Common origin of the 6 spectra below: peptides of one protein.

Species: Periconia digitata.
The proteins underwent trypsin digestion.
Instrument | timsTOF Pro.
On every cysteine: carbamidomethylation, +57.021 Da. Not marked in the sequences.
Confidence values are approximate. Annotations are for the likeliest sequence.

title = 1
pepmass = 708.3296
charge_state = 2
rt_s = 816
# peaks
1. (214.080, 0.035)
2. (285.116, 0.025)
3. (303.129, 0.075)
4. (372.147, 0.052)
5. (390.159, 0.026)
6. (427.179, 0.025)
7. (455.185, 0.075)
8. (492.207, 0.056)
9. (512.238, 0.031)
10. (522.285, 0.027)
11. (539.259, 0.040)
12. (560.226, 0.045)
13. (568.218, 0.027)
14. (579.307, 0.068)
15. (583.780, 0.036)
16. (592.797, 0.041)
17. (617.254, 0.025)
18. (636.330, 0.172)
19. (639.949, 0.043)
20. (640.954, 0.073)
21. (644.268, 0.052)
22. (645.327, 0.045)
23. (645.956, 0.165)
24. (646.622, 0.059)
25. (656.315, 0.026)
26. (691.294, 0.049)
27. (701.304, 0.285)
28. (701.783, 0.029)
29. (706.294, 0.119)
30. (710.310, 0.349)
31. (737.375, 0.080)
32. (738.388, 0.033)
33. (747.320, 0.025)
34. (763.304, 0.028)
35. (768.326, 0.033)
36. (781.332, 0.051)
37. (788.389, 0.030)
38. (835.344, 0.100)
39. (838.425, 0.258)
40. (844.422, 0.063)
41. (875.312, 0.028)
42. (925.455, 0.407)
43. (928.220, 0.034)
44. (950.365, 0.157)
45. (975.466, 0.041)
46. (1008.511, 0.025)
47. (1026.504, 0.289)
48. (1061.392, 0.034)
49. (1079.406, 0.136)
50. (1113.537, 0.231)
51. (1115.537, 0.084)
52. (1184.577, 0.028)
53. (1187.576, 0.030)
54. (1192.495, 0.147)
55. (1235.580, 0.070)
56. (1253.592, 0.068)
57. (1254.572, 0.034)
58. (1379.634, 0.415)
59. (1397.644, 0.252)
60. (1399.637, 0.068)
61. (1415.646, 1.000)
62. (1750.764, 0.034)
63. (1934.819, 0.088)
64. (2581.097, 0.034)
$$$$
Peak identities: precursor+ (1415.646); y(9)+ (925.455); y(10)+ (1026.504); y(8)+ (838.425); y(11)+ (1113.537); y(6)+ (636.330); y(7)+ (737.375); b(4)+ (303.129); y(13)-H2O+ (1253.592); y(5)+ (579.307); b(5)-H2O+ (372.147); b(7)-H2O+ (560.226); y(12)++ (592.797); y(12)-H2O++ (583.780); b(3)-H2O+ (214.080); y(13)-NH3+ (1254.572); y(12)+ (1184.577); y(4)+ (522.285); y(14)-NH3++ (656.315); b(5)+ (390.159); b(4)-H2O+ (285.116); y(10)-H2O+ (1008.511)
Hits:
  SGSASTSTTGGFEVK (0.99)

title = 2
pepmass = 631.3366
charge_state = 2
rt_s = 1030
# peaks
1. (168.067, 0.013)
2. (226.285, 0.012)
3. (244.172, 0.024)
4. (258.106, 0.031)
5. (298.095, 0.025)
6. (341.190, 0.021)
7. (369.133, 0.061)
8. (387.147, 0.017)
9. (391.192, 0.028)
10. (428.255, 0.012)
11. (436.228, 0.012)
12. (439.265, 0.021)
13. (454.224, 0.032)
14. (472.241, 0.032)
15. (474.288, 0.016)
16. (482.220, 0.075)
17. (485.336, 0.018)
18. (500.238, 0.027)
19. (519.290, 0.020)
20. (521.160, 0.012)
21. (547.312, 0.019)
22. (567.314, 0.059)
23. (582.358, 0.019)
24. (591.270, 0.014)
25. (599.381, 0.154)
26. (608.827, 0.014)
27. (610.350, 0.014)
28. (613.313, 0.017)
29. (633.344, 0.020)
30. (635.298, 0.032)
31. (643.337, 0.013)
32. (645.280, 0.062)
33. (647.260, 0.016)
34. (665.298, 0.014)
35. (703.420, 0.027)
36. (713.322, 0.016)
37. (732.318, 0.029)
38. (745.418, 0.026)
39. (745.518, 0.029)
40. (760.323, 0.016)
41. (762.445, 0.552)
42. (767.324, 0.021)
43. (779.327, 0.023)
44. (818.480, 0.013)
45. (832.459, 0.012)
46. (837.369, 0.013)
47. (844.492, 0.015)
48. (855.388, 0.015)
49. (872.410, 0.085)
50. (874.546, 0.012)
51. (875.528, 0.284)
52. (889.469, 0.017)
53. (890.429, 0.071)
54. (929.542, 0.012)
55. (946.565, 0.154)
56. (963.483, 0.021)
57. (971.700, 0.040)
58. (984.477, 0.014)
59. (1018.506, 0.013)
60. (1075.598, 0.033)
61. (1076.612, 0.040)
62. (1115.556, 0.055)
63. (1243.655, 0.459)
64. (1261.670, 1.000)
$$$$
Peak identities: precursor+ (1261.670); y(6)+ (762.445); y(7)+ (875.528); y(5)+ (599.381); y(8)+ (946.565); b(8)-H2O+ (872.410); b(5)-H2O+ (482.220); b(8)+ (890.429); b(6)-H2O+ (645.280); b(4)-H2O+ (369.133); b(10)+ (1115.556); y(9)+ (1075.598); int GEA (258.106); int LYN (391.192); b(5)+ (500.238); y(6)-NH3+ (745.418); b(3)-H2O+ (298.095); int YNLK (519.290); y(5)-NH3+ (582.358); y(4)+ (485.336); b(4)+ (387.147); b(7)-NH3+ (760.323); b(9)+ (1018.506); y(8)-NH3+ (929.542)
Hits:
  EGEALYNLKPK (0.99)

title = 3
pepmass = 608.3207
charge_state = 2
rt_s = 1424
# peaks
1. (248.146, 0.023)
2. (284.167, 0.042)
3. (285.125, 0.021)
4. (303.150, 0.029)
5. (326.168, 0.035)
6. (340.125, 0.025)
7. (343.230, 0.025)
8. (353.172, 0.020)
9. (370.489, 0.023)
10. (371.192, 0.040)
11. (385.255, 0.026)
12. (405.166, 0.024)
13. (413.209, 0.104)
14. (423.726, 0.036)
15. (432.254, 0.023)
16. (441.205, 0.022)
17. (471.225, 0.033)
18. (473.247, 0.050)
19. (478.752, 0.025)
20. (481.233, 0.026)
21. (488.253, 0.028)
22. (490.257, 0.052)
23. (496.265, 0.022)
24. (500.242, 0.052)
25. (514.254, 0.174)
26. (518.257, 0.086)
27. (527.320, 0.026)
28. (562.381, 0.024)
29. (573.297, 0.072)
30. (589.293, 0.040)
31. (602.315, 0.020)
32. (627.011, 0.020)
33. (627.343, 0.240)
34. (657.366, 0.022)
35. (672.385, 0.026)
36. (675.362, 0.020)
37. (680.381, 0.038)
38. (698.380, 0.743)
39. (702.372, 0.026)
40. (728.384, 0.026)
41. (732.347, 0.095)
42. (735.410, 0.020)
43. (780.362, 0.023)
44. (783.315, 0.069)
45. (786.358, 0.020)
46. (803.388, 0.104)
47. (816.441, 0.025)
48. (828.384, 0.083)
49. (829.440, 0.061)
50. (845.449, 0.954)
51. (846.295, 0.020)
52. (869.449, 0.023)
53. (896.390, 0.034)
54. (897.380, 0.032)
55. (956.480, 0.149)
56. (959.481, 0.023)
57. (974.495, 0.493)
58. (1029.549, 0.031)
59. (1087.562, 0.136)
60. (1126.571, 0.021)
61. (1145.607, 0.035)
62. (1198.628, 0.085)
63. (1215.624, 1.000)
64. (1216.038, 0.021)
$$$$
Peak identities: precursor+ (1215.624); y(7)+ (845.449); y(6)+ (698.380); y(8)+ (974.495); y(5)+ (627.343); y(4)+ (514.254); y(8)-H2O+ (956.480); y(9)+ (1087.562); y(3)+ (413.209); b(5)+ (518.257); b(5)-H2O+ (500.242); y(2)+ (284.167); b(4)+ (371.192); b(6)+ (589.293); y(6)-H2O+ (680.381); b(7)+ (702.372); int LTEH (481.233); y(8)-H2O++ (478.752); y(10)-H2O+ (1126.571)
Hits:
  AGLEFALTEHK (0.99)

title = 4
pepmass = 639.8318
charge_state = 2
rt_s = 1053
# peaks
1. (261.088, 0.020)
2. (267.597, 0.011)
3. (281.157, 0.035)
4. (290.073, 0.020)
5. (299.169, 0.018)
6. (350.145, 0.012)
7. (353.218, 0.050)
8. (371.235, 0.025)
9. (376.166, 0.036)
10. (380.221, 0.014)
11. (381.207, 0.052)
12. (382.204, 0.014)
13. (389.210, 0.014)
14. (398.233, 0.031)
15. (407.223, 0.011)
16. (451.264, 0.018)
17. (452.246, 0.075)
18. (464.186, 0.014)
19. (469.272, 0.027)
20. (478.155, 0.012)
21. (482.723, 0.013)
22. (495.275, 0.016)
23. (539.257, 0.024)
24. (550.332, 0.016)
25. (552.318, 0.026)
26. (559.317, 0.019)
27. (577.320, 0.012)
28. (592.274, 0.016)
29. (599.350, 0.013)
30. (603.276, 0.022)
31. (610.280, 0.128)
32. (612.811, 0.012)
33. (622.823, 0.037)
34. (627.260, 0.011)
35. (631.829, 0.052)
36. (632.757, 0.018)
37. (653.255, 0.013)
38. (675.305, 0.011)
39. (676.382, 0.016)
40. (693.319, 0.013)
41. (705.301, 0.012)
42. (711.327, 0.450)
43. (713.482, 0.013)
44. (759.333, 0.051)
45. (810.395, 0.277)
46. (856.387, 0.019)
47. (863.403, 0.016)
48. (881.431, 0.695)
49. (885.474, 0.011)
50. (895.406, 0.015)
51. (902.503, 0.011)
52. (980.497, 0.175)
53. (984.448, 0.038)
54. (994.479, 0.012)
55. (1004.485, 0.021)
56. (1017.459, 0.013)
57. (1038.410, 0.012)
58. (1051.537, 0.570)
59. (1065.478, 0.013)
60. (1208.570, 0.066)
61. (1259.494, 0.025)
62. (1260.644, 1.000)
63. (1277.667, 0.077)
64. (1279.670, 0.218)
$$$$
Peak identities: y(8)+ (881.431); y(10)+ (1051.537); y(6)+ (711.327); y(7)+ (810.395); y(9)+ (980.497); y(5)+ (610.280); b(5)-NH3+ (452.246); b(4)-NH3+ (381.207); b(3)-H2O+ (281.157); b(4)+ (398.233); b(5)+ (469.272); b(3)+ (299.169); b(5)-H2O+ (451.264); b(6)-H2O+ (550.332); y(5)-H2O+ (592.274); y(6)-H2O+ (693.319); b(9)-H2O+ (885.474)
Hits:
  QVAVAVTAYNDK (0.99)

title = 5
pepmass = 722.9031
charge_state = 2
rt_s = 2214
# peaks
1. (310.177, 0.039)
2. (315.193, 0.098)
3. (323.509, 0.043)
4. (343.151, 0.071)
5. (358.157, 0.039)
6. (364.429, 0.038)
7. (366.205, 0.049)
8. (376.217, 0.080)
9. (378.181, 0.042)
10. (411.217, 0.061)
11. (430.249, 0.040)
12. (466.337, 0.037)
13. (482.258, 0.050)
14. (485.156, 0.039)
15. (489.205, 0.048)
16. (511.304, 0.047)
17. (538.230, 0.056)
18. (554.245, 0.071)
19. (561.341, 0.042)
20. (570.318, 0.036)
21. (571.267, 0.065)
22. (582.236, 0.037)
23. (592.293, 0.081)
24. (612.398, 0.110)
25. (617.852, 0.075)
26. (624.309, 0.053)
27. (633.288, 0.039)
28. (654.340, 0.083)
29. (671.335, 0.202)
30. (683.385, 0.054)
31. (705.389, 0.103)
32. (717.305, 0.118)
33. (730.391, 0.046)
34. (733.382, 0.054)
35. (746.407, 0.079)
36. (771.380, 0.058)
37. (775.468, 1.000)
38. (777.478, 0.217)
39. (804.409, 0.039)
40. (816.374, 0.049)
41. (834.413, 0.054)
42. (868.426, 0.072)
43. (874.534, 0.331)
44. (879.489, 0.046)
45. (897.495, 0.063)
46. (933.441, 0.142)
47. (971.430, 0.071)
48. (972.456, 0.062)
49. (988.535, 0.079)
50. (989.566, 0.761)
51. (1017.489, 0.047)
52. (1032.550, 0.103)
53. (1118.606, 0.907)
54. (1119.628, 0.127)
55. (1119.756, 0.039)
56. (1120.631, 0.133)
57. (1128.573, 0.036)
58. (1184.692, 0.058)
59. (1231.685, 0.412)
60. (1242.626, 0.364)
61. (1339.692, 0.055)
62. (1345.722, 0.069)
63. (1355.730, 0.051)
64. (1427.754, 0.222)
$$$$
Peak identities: y(7)+ (775.468); y(10)+ (1118.606); y(9)+ (989.566); y(11)+ (1231.685); y(8)+ (874.534); y(6)+ (612.398); b(5)-NH3+ (554.245); y(12)+ (1345.722); b(5)+ (571.267); b(7)-NH3+ (816.374); int IED (358.157); b(3)-NH3+ (310.177)
Hits:
  VNIEDVYLLAAPK (0.99)

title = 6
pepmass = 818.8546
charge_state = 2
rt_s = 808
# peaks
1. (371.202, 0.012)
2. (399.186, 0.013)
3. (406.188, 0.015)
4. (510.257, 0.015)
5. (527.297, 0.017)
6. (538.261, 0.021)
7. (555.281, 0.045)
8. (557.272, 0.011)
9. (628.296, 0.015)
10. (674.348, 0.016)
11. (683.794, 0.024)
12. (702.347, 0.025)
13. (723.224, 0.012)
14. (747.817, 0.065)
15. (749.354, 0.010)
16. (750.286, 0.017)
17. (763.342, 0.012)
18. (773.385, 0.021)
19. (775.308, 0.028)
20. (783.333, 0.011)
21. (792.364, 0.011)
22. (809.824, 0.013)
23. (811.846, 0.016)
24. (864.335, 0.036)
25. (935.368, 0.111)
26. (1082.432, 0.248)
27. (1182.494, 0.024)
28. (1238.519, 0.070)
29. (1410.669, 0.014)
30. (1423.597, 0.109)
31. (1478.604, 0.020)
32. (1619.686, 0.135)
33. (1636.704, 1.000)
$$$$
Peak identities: precursor+ (1636.704); y(10)+ (1082.432); y(9)+ (935.368); y(14)+ (1423.597); y(12)+ (1238.519); y(15)++ (747.817); b(7)+ (555.281); y(8)+ (864.335); b(8)+ (702.347); y(13)++ (683.794); b(7)-NH3+ (538.261); b(9)+ (773.385); y(7)+ (750.286); y(4)+ (406.188); y(16)++ (783.333)
Hits:
  AAAGQGVFANDDNDSGK (0.99)

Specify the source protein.
Vacuolar protein sorting-associated protein (PDIGIT_LOCUS3501, A0A9W4U7I2).